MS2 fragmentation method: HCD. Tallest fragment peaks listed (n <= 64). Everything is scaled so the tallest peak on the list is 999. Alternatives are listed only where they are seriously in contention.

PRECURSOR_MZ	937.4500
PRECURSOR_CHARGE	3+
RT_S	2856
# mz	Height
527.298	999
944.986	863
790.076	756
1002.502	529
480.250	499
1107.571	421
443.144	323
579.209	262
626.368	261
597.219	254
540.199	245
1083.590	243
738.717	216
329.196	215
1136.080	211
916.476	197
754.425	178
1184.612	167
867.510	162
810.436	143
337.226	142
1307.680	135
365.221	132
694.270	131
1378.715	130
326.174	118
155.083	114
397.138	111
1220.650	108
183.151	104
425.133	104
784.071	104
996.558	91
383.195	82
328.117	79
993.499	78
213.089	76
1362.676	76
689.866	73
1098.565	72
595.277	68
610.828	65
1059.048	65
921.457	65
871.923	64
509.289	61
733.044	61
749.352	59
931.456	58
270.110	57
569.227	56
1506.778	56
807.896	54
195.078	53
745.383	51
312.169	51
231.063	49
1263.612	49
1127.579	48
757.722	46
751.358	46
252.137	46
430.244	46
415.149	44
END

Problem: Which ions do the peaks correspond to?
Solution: 155.083 (internal-PG), 195.078 (b_2-H2O), 213.089 (b_2), 231.063 (internal-DD), 252.137 (internal-PGP), 270.110 (internal-DPG), 312.169 (y_3-NH3), 326.174 (internal-PLD), 328.117 (b_3), 329.196 (y_3), 365.221 (internal-PGPL), 383.195 (internal-GPLD), 415.149 (a_4), 425.133 (b_4-H2O), 430.244 (y_4), 443.144 (b_4), 480.250 (internal-PGPLD), 509.289 (y_5-H2O), 527.298 (y_5), 540.199 (b_5), 569.227 (a_6), 579.209 (b_6-H2O), 595.277 (internal-PLDGPD), 597.219 (b_6), 610.828 (y_11++), 626.368 (y_6), 689.866 (y_13++), 694.270 (b_7), 745.383 (y_14-NH3++), 754.425 (y_7), 810.436 (y_15++), 867.510 (y_8), 916.476 (y_17++), 931.456 (parent-H2O+++), 944.986 (y_18++), 993.499 (y_19-H2O++), 996.558 (y_9), 1002.502 (y_19++), 1059.048 (y_20++), 1083.590 (y_10), 1098.565 (y_21-H2O++), 1107.571 (y_21++), 1136.080 (y_22++), 1184.612 (y_23++), 1220.650 (y_11), 1307.680 (y_12), 1378.715 (y_13), 1506.778 (y_14)

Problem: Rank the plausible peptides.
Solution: [Gln->pyro-Glu]-QTDDPGPLDGPDLQASHSELQVPTPGR (confident)

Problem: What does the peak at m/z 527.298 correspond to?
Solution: m/z: 527.298 | Ion: y_5 | Description: the last 5 residues (PTPGR), charge 1+

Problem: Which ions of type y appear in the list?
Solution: y3, y4, y5, y6, y7, y8, y9, y10, y11, y12, y13, y14, y15, y17, y18, y19, y20, y21, y22 and y23.